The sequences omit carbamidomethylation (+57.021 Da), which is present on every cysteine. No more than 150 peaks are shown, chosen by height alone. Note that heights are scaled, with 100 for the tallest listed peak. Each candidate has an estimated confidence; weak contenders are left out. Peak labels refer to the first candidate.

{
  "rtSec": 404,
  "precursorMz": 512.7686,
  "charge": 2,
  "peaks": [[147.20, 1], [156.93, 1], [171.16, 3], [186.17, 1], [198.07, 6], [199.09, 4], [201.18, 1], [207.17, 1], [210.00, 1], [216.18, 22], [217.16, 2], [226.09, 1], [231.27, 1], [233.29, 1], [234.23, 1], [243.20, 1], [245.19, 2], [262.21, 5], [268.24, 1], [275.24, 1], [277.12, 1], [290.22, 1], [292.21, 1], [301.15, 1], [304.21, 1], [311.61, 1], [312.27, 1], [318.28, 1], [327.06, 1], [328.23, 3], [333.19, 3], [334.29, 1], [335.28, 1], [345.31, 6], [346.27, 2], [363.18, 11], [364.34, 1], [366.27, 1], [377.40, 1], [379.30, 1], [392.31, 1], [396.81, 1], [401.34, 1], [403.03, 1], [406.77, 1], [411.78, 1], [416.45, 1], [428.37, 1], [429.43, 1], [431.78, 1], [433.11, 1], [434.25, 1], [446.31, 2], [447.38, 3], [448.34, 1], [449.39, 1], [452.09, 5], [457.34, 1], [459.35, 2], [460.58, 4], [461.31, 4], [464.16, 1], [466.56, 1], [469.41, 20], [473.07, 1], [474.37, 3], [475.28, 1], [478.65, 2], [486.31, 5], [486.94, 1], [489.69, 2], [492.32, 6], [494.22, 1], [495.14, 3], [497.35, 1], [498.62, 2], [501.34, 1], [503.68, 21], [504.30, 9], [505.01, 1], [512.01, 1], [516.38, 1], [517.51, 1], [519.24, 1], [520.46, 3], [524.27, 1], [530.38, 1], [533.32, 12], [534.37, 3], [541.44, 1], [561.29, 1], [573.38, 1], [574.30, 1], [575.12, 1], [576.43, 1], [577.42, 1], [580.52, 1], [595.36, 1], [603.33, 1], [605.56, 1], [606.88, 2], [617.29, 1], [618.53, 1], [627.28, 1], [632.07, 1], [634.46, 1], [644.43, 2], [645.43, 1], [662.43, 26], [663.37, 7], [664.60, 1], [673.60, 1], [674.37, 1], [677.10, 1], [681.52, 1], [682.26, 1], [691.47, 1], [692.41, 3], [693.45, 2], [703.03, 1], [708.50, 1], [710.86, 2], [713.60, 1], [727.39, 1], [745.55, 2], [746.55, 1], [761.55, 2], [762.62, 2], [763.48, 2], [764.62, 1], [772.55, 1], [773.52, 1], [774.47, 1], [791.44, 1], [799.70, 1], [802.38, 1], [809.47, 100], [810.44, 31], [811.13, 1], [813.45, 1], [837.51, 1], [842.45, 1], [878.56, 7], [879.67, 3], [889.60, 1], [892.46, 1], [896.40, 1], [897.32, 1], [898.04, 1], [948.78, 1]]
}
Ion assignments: 809.47 (y7), 810.44 (y7 13C), 662.43 (y6), 216.18 (b2), 503.68 (precursor-H2O²⁺), 469.41 (y8²⁺), 533.32 (y5), 363.18 (b3), 878.56 (b8), 663.37 (y6 13C), 198.07 (b2-H2O), 492.32 (b4), 345.31 (b3-H2O), 262.21 (y2), 692.41 (b6), 333.19 (y3), 534.37 (y5 13C), 474.37 (b4-H2O), 879.67 (b8 13C), 745.55 (b7-H2O), 693.45 (b6 13C), 364.34 (b3 13C), 746.55 (b7-H2O 13C)
First choice: SKFESLADK (secure, 99%)
Mods: none
Formula: C45H73N11O16
Monoisotopic mass: 1023.5237 Da
Mass error: -1.0 ppm
Share of listed intensity explained: 68%
Cleavages seen: 7 of 8
Protein: Heat shock 70 kDa protein, mitochondrial, putative (Tb06.4F7.750, Q585X3)
Protein positions: 323-331
Organism: Trypanosoma brucei
Neutral mass: 1023.523 Da
Order not fixed by the main ion series: S5-L6

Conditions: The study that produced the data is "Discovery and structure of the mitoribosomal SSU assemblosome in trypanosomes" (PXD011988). The biological source of the sample is Trypanosoma brucei brucei TREU927. The sample: strain: TREU927; material: affinity-purified mitoribosomal small subunit assembly intermediate. The peptides result from digestion with trypsin. The data come from LTQ Orbitrap Elite. MS2 resolution: low (0.5 m/z tolerance).